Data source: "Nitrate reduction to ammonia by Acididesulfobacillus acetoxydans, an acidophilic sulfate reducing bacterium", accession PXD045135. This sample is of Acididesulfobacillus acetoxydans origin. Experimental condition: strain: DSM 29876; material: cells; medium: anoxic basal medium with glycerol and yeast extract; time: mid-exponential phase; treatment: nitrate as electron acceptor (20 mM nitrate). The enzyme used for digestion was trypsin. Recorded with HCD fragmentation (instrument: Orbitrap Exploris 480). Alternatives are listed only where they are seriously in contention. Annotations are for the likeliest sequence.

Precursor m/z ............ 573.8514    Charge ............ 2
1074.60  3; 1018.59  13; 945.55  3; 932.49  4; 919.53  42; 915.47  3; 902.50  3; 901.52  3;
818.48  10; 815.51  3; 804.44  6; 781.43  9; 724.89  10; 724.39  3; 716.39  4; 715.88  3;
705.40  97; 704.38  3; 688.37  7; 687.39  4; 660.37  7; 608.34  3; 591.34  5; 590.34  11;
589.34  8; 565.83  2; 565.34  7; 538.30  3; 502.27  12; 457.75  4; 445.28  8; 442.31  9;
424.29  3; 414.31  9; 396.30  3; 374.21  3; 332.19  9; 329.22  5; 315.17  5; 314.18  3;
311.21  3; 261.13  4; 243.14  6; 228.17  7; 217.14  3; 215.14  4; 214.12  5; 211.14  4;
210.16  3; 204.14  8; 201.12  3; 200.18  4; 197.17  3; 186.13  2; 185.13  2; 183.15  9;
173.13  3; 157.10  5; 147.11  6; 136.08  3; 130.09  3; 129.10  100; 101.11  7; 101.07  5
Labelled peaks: {"y1 +K": 147.11, "y2 +G": 204.14, "y3 +Q": 332.19, "y4 +L": 445.28, "y5 +Y": 608.34, "y6 +P": 705.40, "y7 +I": 818.48, "y8 +T": 919.53, "y9 +V": 1018.59, "b2 +KV": 228.17, "b3 +T": 329.22, "b4 +I": 442.31, "b7 +PYL": 815.51, "y1-H2O": 129.10, "y1-NH3": 130.09, "y2-H2O": 186.13, "y3-H2O": 314.18, "y3-NH3": 315.17, "y6-NH3": 688.37, "y8-H2O": 901.52, "y8-NH3": 902.50, "b2-H2O": 210.16, "b2-NH3": 211.14, "b3-H2O": 311.21, "b4-H2O": 424.29, "a1": 101.11, "a2": 200.18, "a4": 414.31, "p-NH3++": 565.34, "internal VT-CO": 173.13, "internal VT": 201.12, "internal TI": 215.14, "internal PY": 261.13, "internal PYLQ": 502.27, "Imm-Q": 101.07, "Imm-Y": 136.08}
ID: KVTIPYLQGK
Probability correct: 0.99
Mods: none
Monoisotopic mass: 1145.6808 Da
Precursor error: +6.4 ppm
Intensity explained: 76%
Taxon: Acididesulfobacillus acetoxydans
Precursor neutral mass: 1145.688 Da
Residues whose order the peaks leave open: none